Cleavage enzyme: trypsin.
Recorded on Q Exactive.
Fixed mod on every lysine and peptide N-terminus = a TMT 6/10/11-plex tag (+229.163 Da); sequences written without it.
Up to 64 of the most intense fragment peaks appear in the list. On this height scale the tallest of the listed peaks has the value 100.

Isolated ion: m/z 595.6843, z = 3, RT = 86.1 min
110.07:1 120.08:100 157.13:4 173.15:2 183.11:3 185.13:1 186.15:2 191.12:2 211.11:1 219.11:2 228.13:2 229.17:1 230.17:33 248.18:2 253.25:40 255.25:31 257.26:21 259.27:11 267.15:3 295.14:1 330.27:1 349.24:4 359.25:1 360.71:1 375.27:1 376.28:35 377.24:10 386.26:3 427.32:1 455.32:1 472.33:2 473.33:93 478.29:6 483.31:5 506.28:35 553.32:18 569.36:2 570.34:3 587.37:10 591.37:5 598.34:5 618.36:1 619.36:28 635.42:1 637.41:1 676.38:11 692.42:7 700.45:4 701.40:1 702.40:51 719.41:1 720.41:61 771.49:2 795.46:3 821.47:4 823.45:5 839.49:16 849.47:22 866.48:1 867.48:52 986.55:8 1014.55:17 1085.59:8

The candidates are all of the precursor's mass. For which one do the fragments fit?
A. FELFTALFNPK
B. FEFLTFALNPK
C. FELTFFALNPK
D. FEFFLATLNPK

Answer: C
Matching the b and y ions to the spectrum gives 7 for A, 10 for B, 12 for C and 7 for D.

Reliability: almost certain
Marked peaks: immonium F (120.08), internal AL-CO (157.13), internal AL (185.13), internal FA-CO (191.12), internal FA (219.11), internal LN (228.13), tag ion (230.17), internal FF-CO (267.15), internal FF (295.14), a1 (349.24), y1-NH3 (359.25), y1 (376.28), b1 (377.24), y2-H2O (455.32), y2 (473.33), a2 (478.29), b2 (506.28), y3-H2O (569.36), y3-NH3 (570.34), y3 (587.37), a3 (591.37), b3 (619.36), a4 (692.42), y4 (700.45), b4-H2O (702.40), b4 (720.41), y5 (771.49), a5 (839.49), b5-H2O (849.47), b5 (867.48), a6 (986.55), b6 (1014.55), b7 (1085.59)